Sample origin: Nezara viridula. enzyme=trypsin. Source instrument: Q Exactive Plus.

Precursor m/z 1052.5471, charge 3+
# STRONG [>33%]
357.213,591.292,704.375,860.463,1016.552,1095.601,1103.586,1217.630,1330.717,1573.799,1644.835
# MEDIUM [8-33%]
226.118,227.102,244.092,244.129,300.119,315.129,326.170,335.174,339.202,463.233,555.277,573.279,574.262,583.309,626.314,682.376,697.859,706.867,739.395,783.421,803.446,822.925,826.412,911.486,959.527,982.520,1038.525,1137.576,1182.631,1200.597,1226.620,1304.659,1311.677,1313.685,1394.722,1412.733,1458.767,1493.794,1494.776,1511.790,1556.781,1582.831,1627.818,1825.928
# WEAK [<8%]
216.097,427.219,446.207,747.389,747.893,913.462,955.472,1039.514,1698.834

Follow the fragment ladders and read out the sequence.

The neutral mass is 3154.619 Da for the 3+ precursor at m/z 1052.5471.

y ladder (C-terminus first), start = water + proton (19.018):
y 335.174: +316.156 = a stretch that the mass alone does not identify
y 463.233: +128.059 = Q
y 591.292: +128.059 = Q
y 704.375: +113.083 = L/I
y 803.446: +99.071 = V
y 860.463: +57.017 = G
y 959.527: +99.064 = V
y 1016.552: +57.025 = G
y 1103.586: +87.034 = S
y 1217.630: +114.044 = N
y 1330.717: +113.087 = L/I
y 1458.767: +128.050 = Q
y 1573.799: +115.032 = possibly D
y 1644.835: +71.036 = A
Taking the last y ion from MH+ leaves 1510.79 = a stretch that the mass alone does not identify

The b ladder begins at 1.007 (a proton) and is read from the N-terminus:
b2 244.129: +243.122 = perhaps D + K, or R + S (order unknown)
b3 357.213: +113.084 = L/I
b5 583.309: +226.096 = perhaps E + P (order unknown)
b6 682.376: +99.067 = V
b7 783.421: +101.045 = T
b8 911.486: +128.065 = Q
b9 982.520: +71.034 = A
b10 1095.601: +113.081 = L/I
b11 1182.631: +87.030 = S
b12 1311.677: +129.046 = E
b13 1412.733: +101.056 = T
b14 1511.790: +99.057 = V
b15 1582.831: +71.041 = A
b17 1825.928: +243.097 = perhaps D + Q, or E + N, or G + W (order unknown)

Together the steps give <243.122>L<226.096>VTQALSETVA<115.032>QLNSGVGVLQQ<316.156>, with each open stretch written as its mass. I and L are not distinguished.

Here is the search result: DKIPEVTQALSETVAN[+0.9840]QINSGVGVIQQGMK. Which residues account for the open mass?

DK weighs 243.122, for the gap of 243.122.
PE weighs 226.095, for the gap of 226.096.
N[+0.9840] weighs 115.027, for the gap of 115.032.
GMK weighs 316.157, for the gap of 316.156.
Peptide mass: 3154.618 Da (calculated).

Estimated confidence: 98%
Labelled peaks: int(N[+0.9840]Q-CO) = 216.097; b2-H2O = 226.118; b2-NH3 = 227.102; int(N[+0.9840]Q) = 244.092; b2 = 244.129; int(AN[+0.9840]Q) = 315.129; int(PEV) = 326.170; y3 = 335.174; b3-H2O = 339.202; b3 = 357.213; int(PEVT) = 427.219; y4-NH3 = 446.207; y4 = 463.233; int(PEVTQ) = 555.277; y5-NH3 = 574.262; b5 = 583.309; y5 = 591.292; int(PEVTQA) = 626.314; b6 = 682.376; b13-H2O++ = 697.859; y6 = 704.375; b13++ = 706.867; b14-H2O++ = 747.389; b14-NH3++ = 747.893; b7 = 783.421; y7 = 803.446; y16++ = 822.925; y8 = 860.463; b8 = 911.486; b17++ = 913.462; y9 = 959.527; b9 = 982.520; y10 = 1016.552; b10 = 1095.601; y11 = 1103.586; b11 = 1182.631; y12-NH3 = 1200.597; y12 = 1217.630; b24++ = 1226.620; b12 = 1311.677; y13-NH3 = 1313.685; y13 = 1330.717; b13-H2O = 1394.722; b13 = 1412.733; y14 = 1458.767; b14-H2O = 1493.794; b14-NH3 = 1494.776; b14 = 1511.790; y15-NH3 = 1556.781; y15 = 1573.799; b15 = 1582.831; y16-NH3 = 1627.818; y16 = 1644.835; b17 = 1825.928